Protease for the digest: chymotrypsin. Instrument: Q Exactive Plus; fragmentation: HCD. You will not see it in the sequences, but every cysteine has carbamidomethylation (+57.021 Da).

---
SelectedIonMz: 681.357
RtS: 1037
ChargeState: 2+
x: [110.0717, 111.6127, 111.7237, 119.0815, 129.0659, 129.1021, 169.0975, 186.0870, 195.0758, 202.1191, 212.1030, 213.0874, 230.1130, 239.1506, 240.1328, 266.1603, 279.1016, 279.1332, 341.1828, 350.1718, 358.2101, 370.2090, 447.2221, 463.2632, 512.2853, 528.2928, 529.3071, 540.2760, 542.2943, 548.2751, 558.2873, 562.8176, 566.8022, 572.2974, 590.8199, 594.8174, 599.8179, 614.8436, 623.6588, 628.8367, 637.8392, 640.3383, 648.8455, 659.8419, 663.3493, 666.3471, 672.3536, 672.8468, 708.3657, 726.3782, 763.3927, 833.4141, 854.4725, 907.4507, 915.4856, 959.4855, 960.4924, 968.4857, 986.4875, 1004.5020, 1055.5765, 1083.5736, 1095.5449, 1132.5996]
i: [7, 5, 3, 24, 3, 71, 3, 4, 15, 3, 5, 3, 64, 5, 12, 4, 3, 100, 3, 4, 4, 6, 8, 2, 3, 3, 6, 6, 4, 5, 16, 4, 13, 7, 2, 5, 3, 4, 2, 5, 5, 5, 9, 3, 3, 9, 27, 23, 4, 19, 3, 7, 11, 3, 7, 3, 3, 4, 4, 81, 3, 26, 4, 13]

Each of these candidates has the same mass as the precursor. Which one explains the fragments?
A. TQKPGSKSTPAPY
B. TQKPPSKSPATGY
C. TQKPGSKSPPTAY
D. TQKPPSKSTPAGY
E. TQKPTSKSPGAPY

A - TQKPGSKSTPAPY.

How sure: 99%
Annotation: 169.0975 is internal-PA, 202.1191 is a2, 212.1030 is b2-H2O, 213.0874 is b2-NH3, 230.1130 is b2, 279.1332 is y2, 341.1828 is b3-NH3, 350.1718 is y3, 358.2101 is b3, 370.2090 is internal-KPGS, 447.2221 is y4, 512.2853 is b5, 542.2943 is b11++, 548.2751 is y5, 558.2873 is y11-NH3++, 566.8022 is y11++, 590.8199 is b12++, 672.3536 is precursor-H2O++, 672.8468 is precursor-NH3++, 763.3927 is y7, 833.4141 is y8-NH3, 907.4507 is y9, 915.4856 is b9, 986.4875 is y10-H2O, 1004.5020 is y10, 1055.5765 is a11, 1083.5736 is b11, 1132.5996 is y11